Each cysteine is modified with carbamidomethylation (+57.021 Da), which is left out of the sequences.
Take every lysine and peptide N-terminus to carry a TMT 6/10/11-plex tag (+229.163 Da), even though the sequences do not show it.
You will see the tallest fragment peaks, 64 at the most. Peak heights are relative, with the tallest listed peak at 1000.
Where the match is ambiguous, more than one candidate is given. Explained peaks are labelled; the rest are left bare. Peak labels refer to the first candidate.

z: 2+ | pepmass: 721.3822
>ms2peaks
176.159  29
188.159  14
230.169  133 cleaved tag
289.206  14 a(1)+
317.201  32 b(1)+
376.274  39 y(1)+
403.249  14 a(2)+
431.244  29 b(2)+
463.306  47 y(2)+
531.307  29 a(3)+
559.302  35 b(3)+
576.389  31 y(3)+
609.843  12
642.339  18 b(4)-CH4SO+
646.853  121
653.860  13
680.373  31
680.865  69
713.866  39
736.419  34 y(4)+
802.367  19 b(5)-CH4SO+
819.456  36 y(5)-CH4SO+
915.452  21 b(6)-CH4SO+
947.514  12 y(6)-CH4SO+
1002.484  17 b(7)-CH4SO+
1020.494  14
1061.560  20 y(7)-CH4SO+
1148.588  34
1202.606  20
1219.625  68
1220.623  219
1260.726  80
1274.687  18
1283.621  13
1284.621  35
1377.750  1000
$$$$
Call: SNQM[+15.9949]CLSK
Assignment confidence: 90%
Calculated mass: 1440.7471 Da
Precursor mass error: +1.9 ppm
Share of listed intensity explained: 24%
Cleavages seen: 7 of 7
Neutral mass: 1440.750 Da
Order taken from the database: none

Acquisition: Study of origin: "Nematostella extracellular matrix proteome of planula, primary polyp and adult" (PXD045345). Sample organism: Nematostella vectensis. Conditions of this sample: material: decellularized mesoglea (extracellular matrix). Proteolysis: trypsin. Measured on Q Exactive.